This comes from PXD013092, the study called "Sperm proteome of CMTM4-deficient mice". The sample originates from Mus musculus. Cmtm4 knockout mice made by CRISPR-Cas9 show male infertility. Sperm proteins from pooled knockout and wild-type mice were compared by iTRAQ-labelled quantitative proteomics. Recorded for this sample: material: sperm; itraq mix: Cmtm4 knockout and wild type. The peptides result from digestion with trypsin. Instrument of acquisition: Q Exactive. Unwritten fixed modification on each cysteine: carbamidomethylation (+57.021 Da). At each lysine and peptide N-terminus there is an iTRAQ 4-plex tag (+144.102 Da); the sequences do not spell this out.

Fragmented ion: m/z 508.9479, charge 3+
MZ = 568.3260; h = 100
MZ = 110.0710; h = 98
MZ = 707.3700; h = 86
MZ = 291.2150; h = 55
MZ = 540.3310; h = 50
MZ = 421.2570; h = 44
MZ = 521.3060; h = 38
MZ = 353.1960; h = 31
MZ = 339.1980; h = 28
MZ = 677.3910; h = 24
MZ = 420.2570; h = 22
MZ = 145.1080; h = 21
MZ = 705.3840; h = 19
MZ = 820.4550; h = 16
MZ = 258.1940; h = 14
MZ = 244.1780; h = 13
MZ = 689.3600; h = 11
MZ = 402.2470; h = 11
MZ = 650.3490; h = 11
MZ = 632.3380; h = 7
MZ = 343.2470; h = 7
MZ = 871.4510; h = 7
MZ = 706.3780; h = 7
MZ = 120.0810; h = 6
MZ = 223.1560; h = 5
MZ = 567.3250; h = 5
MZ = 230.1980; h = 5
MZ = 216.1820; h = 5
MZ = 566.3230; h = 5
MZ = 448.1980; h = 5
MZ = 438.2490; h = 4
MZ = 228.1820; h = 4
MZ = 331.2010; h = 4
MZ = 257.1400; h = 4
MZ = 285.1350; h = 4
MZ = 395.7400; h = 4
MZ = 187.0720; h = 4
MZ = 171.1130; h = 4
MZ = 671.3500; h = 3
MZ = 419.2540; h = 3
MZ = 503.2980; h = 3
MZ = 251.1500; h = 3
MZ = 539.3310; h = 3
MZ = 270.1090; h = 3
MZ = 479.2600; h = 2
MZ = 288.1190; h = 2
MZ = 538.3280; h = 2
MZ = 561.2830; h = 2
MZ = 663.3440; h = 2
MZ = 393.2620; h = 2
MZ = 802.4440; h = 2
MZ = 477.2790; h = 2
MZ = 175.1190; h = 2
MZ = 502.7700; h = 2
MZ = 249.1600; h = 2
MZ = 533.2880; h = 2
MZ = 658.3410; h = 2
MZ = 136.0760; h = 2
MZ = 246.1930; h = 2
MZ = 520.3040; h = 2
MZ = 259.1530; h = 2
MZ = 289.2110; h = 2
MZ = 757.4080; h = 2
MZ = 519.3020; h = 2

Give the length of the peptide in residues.
10 amino acid residues.

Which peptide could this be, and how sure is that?
LYFHIGETEK - 99%

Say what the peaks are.
110.07 is immonium H | 120.08 is immonium F | 136.08 is immonium Y | 145.11 is intact tag | 171.11 is int. IG | 187.07 is int. GE | 223.16 is int. HI-CO | 230.20 is a1 | 251.15 is int. HI | 257.14 is int. FH-CO | 258.19 is b1 | 270.11 is int. GET-H2O | 285.14 is int. FH | 288.12 is int. GET | 291.22 is y1 | 353.20 is b4(2+) | 393.26 is a2 | 402.25 is y2-H2O | 420.26 is y2 | 421.26 is b2 | 438.25 is b6(2+) | 448.20 is int. YFH | 479.26 is y7(2+) | 502.77 is b7(2+) | 503.30 is y3-H2O | 521.31 is y3 | 540.33 is a3 | 561.28 is int. YFHI | 568.33 is b3 | 632.34 is y4-H2O | 650.35 is y4 | 677.39 is a4 | 689.36 is y5-H2O | 705.38 is b4 | 707.37 is y5 | 802.44 is y6-H2O | 820.46 is y6

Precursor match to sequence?
The m/z calculates to 508.9482, so the error is -0.6 ppm.